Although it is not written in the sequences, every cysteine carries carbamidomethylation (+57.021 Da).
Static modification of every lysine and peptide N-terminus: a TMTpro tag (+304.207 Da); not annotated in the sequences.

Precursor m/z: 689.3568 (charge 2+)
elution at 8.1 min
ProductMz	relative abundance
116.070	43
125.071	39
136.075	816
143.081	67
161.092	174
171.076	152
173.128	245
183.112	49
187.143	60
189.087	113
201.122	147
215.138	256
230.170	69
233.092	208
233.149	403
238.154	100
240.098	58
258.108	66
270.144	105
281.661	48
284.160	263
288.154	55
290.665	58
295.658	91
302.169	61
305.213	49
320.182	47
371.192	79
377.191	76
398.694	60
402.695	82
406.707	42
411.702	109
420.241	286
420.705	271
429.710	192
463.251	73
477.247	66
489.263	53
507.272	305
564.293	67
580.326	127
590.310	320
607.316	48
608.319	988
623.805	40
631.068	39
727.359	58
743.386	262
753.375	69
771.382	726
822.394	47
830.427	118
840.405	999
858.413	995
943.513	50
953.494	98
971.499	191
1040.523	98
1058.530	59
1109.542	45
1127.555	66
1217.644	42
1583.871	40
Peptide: DSTYSLSSTL [99%]
Precursor error: -0.4 ppm
Specificity: one end was not made by the enzyme
Order not fixed by the main ion series: T9-L10
Ion assignments: 233.15 (y2), 320.18 (y3), 420.24 (b1), 507.27 (b2), 608.32 (b3), 771.38 (b4), 858.41 (b5), 971.50 (b6), 1058.53 (b7), 215.14 (y2-H2O), 302.17 (y3-H2O), 489.26 (b2-H2O), 590.31 (b3-H2O), 753.38 (b4-H2O), 840.41 (b5-H2O), 953.49 (b6-H2O), 1040.52 (b7-H2O), 1127.56 (b8-H2O), 580.33 (a3), 743.39 (a4), 161.09 (int. ST-CO), 171.08 (int. ST-H2O), 173.13 (int. SL-CO), 183.11 (int. SL-H2O), 189.09 (int. ST), 201.12 (int. SL), 270.14 (int. SLS-H2O), 288.15 (int. SLS), 136.08 (immonium Y), 305.21 (intact tag)

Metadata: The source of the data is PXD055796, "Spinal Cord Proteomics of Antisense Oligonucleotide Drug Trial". Sample organism: Homo sapiens. Conditions of this sample: run type: fraction series; material: spinal cord tissue; extract: high-pH reversed-phase peptide fraction; fraction: 58. The enzyme used for digestion was trypsin. Instrument and fragmentation method: Orbitrap Astral, HCD.